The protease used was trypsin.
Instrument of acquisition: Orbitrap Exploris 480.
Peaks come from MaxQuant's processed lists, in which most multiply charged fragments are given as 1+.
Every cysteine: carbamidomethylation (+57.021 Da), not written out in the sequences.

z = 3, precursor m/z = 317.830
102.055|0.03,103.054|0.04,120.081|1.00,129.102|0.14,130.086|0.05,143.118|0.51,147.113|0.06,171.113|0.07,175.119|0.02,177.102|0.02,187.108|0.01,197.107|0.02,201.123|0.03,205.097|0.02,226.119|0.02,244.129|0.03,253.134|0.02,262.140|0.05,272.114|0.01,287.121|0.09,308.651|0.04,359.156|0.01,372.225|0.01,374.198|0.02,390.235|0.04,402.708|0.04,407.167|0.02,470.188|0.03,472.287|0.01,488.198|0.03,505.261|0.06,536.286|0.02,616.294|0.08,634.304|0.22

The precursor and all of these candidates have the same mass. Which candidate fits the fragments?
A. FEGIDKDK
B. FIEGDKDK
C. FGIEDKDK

The answer is C. Counting the matched b and y ions gives 6 for A, 6 for B and 9 for C.

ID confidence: 0.99
Matched peaks:
| m/z | ion |
|---|---|
| 102.055 | immonium E |
| 120.081 | immonium F |
| 129.102 | y1-H2O |
| 130.086 | y1-NH3 |
| 143.118 | int. GI-CO |
| 147.113 | y1 |
| 171.113 | int. GI |
| 177.102 | a2 |
| 187.108 | y3-NH3++ |
| 205.097 | b2 |
| 244.129 | y2-H2O |
| 253.134 | y4++ |
| 262.140 | y2 |
| 308.651 | y5-H2O++ |
| 359.156 | int. DKD |
| 372.225 | y3-H2O |
| 374.198 | y6++ |
| 390.235 | y3 |
| 402.708 | y7++ |
| 488.198 | int. EDKD |
| 505.261 | y4 |
| 616.294 | y5-H2O |
| 634.304 | y5 |